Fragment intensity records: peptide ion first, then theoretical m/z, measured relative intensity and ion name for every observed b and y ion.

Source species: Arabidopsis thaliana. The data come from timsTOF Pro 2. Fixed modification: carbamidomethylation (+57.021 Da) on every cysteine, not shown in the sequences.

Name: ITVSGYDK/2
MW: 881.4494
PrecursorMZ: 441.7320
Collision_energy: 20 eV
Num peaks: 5
262.140 27 y2+
482.225 25 y4+
569.257 44 y5+
668.325 100 y6+
769.373 71 y7+

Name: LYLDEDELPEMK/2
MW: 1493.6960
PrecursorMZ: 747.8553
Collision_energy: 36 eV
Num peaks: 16
277.155 82 b2+
278.153 55 y2+
390.239 56 b3+
407.196 51 y3+
504.249 86 y4+
505.266 27 b4+
617.333 83 y5+
634.308 90 b5+
746.375 91 y6+
749.335 100 b6+
861.402 44 y7+
878.378 19 b7+
990.445 50 y8+
991.462 100 b8+
1105.472 70 y9+
1218.556 75 y10+

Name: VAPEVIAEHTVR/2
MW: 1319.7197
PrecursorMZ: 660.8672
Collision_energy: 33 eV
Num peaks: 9
397.208 28 b4+
512.294 50 y4+
609.361 41 b6+
641.337 63 y5+
712.374 100 y6+
825.458 40 y7+
924.526 60 y8+
1053.569 26 y9+
1150.621 56 y10+

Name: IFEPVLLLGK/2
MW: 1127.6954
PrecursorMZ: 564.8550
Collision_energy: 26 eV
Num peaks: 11
261.160 66 b2+
390.202 60 b3+
430.302 42 y4+
543.386 100 y5+
586.324 69 b5+
642.455 46 y6+
699.408 76 b6+
739.508 99 y7+
868.550 61 y8+
925.576 46 b8+
1015.619 41 y9+

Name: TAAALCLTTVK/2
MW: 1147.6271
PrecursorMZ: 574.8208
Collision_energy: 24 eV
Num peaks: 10
244.129 100 b3+
315.166 81 b4+
428.250 67 b5+
448.277 20 y4+
561.361 38 y5+
721.391 40 y6+
834.475 77 y7+
905.512 99 y8+
976.550 28 y9+
1047.587 54 y10+

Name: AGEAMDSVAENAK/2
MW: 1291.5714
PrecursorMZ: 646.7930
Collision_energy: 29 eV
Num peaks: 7
532.273 63 y5+
575.213 49 b6+
718.373 92 y7+
833.400 100 y8+
964.440 48 y9+
1035.478 83 y10+
1075.436 81 b11+

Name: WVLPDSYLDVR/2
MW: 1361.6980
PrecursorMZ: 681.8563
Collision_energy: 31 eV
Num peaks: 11
274.187 100 y2+
286.155 61 b2+
399.239 83 b3+
496.292 61 b4+
665.362 31 y5+
752.394 74 y6+
867.421 24 y7+
964.473 88 y8+
1077.557 50 y9+
1089.525 51 b9+
1176.626 49 y10+

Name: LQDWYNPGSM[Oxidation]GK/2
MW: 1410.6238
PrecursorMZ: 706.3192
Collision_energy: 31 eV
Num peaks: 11
357.177 77 b3+
495.223 66 y5+
543.256 27 b4+
592.276 79 y6+
706.319 100 y7+
706.320 52 b5+
820.362 78 b6+
869.382 52 y8+
1055.462 55 y9+
1170.488 77 y10+
1298.547 6 y11+

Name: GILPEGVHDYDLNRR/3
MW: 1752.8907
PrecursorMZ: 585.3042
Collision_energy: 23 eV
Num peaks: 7
558.347 32 y4+
622.810 100 y10++
666.382 53 b7+
687.331 56 y11++
735.858 96 y12++
792.400 91 y13++
836.437 35 y6+

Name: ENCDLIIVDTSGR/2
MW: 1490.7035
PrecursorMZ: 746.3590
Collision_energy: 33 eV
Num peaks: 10
420.220 65 y4+
519.150 65 b4+
535.247 52 y5+
632.234 100 b5+
634.315 63 y6+
745.319 40 b6+
747.400 63 y7+
860.484 68 y8+
973.568 13 y9+
1088.595 46 y10+

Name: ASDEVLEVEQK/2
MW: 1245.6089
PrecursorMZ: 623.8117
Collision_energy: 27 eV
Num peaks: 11
403.146 59 b4+
502.214 87 b5+
503.282 62 y4+
632.325 48 y5+
745.409 78 y6+
843.409 100 b8+
844.477 35 y7+
972.452 58 b9+
973.520 40 y8+
1088.547 47 y9+
1100.511 39 b10+

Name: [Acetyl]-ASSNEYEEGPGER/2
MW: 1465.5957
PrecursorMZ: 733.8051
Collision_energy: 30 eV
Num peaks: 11
304.162 100 y2+
458.236 65 y4+
515.257 55 y5+
531.205 44 b5+
644.300 43 y6+
773.342 37 y7+
823.310 38 b7+
936.406 64 y8+
1065.448 48 y9+
1179.491 32 y10+
1266.523 48 y11+

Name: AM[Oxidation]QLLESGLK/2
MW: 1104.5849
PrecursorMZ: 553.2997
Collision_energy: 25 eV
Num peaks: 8
347.138 49 b3+
404.250 72 y4+
460.222 74 b4+
573.307 100 b5+
646.377 88 y6+
759.461 53 y7+
789.381 73 b7+
887.520 97 y8+

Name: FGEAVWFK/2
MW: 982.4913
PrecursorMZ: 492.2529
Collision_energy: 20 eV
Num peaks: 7
334.140 73 b3+
405.177 98 b4+
480.261 84 y3+
504.245 62 b5+
650.366 99 y5+
779.409 100 y6+
836.430 72 y7+